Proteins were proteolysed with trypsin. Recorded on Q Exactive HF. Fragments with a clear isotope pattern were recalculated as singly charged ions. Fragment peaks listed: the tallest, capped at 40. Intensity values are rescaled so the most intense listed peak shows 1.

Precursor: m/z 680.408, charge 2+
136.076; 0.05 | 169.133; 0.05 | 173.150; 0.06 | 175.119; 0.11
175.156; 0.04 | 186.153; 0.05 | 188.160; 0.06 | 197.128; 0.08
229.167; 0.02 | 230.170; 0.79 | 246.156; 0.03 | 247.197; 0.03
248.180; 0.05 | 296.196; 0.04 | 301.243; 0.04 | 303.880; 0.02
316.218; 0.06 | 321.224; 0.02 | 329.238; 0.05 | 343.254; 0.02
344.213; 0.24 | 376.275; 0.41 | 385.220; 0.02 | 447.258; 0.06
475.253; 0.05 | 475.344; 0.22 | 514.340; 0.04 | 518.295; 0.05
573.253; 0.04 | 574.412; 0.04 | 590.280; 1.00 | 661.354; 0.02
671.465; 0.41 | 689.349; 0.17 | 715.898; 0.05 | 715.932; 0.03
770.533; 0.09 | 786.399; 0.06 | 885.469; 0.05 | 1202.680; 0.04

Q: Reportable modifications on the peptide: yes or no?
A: Yes. Modification entry: a TMT 6/10/11-plex tag on the N-terminus and a TMT 6/10/11-plex tag on K8.

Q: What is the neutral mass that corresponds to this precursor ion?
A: M = (m/z − 1.00728) × 2 = 1358.801 Da.

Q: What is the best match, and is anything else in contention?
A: [+229.1629]-NMDVPVVK[+229.1629] [99%]

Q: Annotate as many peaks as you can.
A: internal VP-28 = 169.13, internal VP = 197.13, whole tag = 230.17, internal VPV = 296.20, a1 = 316.22, b1 = 344.21, y1 = 376.28, a2 = 447.26, b2 = 475.25, y2 = 475.34, b3-17 = 573.25, y3 = 574.41, b3 = 590.28, a4 = 661.35, y4 = 671.47, b4 = 689.35, y5 = 770.53, b5 = 786.40, b6 = 885.47

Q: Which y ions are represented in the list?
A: y1, y2, y3, y4 and y5.